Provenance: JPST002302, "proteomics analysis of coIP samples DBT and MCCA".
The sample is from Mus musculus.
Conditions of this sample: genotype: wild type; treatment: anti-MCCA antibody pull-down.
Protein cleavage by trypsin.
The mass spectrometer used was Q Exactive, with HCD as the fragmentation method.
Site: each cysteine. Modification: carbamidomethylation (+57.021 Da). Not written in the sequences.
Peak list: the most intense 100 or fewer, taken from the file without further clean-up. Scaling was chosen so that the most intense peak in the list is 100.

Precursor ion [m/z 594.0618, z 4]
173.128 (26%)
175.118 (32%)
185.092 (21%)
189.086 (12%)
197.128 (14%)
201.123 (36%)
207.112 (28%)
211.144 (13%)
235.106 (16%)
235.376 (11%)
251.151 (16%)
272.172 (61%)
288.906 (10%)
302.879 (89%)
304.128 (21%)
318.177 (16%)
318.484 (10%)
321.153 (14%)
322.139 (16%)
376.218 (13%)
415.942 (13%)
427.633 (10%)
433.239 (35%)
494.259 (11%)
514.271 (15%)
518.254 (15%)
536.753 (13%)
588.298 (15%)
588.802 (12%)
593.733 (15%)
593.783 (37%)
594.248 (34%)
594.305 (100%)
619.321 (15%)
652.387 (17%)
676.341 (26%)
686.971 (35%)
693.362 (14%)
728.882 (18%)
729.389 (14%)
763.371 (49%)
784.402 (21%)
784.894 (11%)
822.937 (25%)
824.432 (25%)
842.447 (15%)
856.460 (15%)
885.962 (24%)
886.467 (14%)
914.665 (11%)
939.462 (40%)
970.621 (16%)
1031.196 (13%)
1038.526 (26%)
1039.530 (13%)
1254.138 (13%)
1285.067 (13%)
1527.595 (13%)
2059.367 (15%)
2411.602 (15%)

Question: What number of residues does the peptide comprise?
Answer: 23 amino acid residues.

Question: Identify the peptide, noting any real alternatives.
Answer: AYSLAPSVQAPLHVN(+0.98)GDGGIHIR [confident]

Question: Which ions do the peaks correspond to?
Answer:
175.118	y1
652.387	y6
824.432	y8
939.462	y9
1038.526	y10
588.298	y11++
693.362	y13++
728.882	y14++
842.447	y16++
885.962	y17++
235.106	b2
322.139	b3
784.402	y15-NH3++
304.128	b3-H2O
207.112	a2
619.321	internal PLHVN(+0.98)G
588.802	y11++ iso1
729.389	y14++ iso1
886.467	y17++ iso1
1039.530	y10 iso1

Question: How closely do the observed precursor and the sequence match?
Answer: Against the calculated m/z of 594.0632, the error is -2.4 ppm.

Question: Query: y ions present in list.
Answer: y1, y6, y8, y9, y10, y11, y13, y14, y16 and y17.

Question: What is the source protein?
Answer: Sorbin and SH3 domain containing 1 (Sorbs1, A0A5F8MPJ2), residues 965 to 987.

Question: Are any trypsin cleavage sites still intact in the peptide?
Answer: Zero missed sites.